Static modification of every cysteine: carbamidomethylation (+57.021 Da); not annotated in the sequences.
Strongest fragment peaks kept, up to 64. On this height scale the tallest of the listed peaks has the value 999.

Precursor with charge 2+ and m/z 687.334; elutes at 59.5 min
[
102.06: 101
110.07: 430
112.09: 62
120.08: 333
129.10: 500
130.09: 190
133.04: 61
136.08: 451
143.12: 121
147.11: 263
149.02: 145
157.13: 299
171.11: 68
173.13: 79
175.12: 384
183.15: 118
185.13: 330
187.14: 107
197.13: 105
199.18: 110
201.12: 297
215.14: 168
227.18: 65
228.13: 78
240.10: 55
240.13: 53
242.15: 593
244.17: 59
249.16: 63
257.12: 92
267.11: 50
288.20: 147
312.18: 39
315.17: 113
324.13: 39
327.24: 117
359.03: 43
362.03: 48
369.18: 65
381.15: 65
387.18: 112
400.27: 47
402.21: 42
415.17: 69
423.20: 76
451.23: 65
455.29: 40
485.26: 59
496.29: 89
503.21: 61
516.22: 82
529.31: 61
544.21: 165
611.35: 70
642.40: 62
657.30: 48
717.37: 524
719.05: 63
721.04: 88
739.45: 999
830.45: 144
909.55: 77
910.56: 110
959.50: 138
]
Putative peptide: YGGHEIPNSPFR [0.90]
Modified residues: none
Molecular formula: C62H88N18O18
Share of listed intensity explained: 32%
Bond coverage: 4 of 11
Order not fixed by the main ion series: Y1-H4, P7-F11
Annotation: 102.06 E immonium; 110.07 H immonium; 112.09 R-NH3 immonium; 120.08 F immonium; 136.08 Y immonium; 175.12 y1+; 324.13 int GHE; 387.18 a4+; 402.21 y3-NH3+; 415.17 b4+; 516.22 a5+; 544.21 b5+; 657.30 b6+; 717.37 y6+; 830.45 y7+; 959.50 y8+

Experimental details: Material from Schistosoma mansoni was analysed. Protein digestion was performed with trypsin.